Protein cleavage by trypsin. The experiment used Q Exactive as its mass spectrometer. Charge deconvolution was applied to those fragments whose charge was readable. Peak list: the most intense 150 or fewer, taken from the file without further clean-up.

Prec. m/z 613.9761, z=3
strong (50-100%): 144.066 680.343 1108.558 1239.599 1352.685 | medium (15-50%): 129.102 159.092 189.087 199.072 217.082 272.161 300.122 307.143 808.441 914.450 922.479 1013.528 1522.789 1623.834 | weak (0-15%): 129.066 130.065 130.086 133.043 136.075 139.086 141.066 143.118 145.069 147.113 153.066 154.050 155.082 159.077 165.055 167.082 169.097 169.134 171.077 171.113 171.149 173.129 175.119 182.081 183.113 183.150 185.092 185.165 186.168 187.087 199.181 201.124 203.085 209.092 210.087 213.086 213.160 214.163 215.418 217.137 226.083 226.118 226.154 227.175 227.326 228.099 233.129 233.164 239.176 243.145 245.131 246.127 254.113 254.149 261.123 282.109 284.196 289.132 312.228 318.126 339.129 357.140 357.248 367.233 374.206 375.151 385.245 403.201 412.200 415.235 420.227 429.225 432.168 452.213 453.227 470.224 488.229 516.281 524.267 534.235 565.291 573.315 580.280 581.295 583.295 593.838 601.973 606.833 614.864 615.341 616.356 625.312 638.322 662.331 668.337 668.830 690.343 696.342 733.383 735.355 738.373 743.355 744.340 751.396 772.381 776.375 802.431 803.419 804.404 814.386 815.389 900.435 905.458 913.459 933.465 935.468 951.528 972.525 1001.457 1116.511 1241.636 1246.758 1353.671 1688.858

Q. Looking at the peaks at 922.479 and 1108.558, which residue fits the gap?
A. The gap comes to 186.079. The residue that fits is tryptophan (W), residue mass 186.079.

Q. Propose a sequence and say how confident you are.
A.
- DTTGILMWNKPYIC[+57.0215]K	0.99

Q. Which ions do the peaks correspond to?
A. [(129.102, "y1-H2O"), (130.086, "y1-NH3"), (133.043, "immonium C(cam)"), (136.075, "immonium Y"), (141.066, "internal TG-H2O"), (143.118, "internal GI-CO"), (147.113, "y1"), (159.077, "internal TG"), (159.092, "immonium W"), (171.113, "internal GI"), (189.087, "a2"), (199.072, "b2-H2O"), (199.181, "internal IL-CO"), (217.082, "b2"), (217.137, "internal LM-CO"), (226.154, "internal KP"), (227.175, "internal IL"), (233.129, "internal PY-CO"), (243.145, "internal NK"), (245.131, "internal LM"), (254.149, "internal TGI-H2O"), (261.123, "internal PY"), (272.161, "internal TGI"), (284.196, "internal GIL"), (289.132, "y2-H2O"), (300.122, "b3-H2O"), (307.143, "y2"), (318.126, "b3"), (357.140, "b4-H2O"), (374.206, "internal PYI"), (375.151, "b4"), (385.245, "internal TGIL"), (403.201, "y3-NH3"), (415.235, "internal GILM"), (420.227, "y3"), (429.225, "internal WNK"), (432.168, "internal MWN"), (453.227, "y7-NH3++"), (470.224, "b5-H2O"), (534.235, "internal PYIC[+57.0215]"), (583.295, "y4"), (668.337, "y10-NH3++"), (680.343, "y5"), (733.383, "y11++"), (803.419, "y13-H2O++"), (808.441, "y6"), (900.435, "b8-H2O"), (905.458, "y7-NH3"), (922.479, "y7"), (1108.558, "y8"), (1239.599, "y9"), (1352.685, "y10"), (1522.789, "y12"), (1623.834, "y13")]

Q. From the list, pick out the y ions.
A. y1, y2, y3, y4, y5, y6, y7, y8, y9, y10, y11, y12 and y13.

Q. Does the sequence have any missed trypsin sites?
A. Missed cleavages: none.

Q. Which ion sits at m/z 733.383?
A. Ion y11++ is the peak at m/z 733.383: the last 11 residues (ILMWNKPYICK), charge 2+.

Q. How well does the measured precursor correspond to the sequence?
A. Calculation gives m/z 613.9759, hence an error of +0.3 ppm.